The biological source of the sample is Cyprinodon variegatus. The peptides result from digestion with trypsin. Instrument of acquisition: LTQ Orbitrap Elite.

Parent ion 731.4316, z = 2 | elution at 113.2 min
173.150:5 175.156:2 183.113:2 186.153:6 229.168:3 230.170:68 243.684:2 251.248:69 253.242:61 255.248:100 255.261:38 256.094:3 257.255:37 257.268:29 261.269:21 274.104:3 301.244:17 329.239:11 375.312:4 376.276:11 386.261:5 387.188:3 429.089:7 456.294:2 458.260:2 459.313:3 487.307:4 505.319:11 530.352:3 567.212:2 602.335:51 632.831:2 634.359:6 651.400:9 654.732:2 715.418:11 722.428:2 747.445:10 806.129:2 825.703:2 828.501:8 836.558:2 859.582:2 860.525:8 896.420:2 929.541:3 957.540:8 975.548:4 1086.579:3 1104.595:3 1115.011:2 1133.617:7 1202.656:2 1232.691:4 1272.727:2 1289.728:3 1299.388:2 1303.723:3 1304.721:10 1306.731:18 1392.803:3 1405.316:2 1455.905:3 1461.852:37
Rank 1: (tmt)-VGTDILEEK(tmt)
Confidence in the match: 99%
Modifications: a TMT 6/10/11-plex tag on the N-terminus and a TMT 6/10/11-plex tag on K9
Theoretical neutral mass: 1460.8492 Da
Intensity explained: 38%
Backbone bonds with an ion: 8 of 8
Precursor neutral mass: 1460.849 Da
Peak assignments:
173.150 5 n/a
175.156 2 n/a
183.113 2 n/a
186.153 6 n/a
229.168 3 n/a
230.170 68 intact tag
243.684 2 n/a
251.248 69 n/a
253.242 61 n/a
255.248 100 n/a
255.261 38 n/a
256.094 3 int GTD-H2O
257.255 37 n/a
257.268 29 n/a
261.269 21 n/a
274.104 3 int GTD
301.244 17 a1
329.239 11 b1
375.312 4 n/a
376.276 11 y1
386.261 5 b2
387.188 3 int GTDI
429.089 7 n/a
456.294 2 n/a
458.260 2 n/a
459.313 3 a3
487.307 4 b3
505.319 11 y2
530.352 3 n/a
567.212 2 n/a
602.335 51 b4
632.831 2 n/a
634.359 6 y3
651.400 9 n/a
654.732 2 n/a
715.418 11 b5
722.428 2 prec-H2O++
747.445 10 y4
806.129 2 n/a
825.703 2 n/a
828.501 8 b6
836.558 2 n/a
859.582 2 n/a
860.525 8 y5
896.420 2 n/a
929.541 3 n/a
957.540 8 b7
975.548 4 y6
1086.579 3 b8
1104.595 3 n/a
1115.011 2 n/a
1133.617 7 y8
1202.656 2 n/a
1232.691 4 n/a
1272.727 2 n/a
1289.728 3 n/a
1299.388 2 n/a
1303.723 3 n/a
1304.721 10 n/a
1306.731 18 n/a
1392.803 3 n/a
1405.316 2 n/a
1455.905 3 n/a
1461.852 37 prec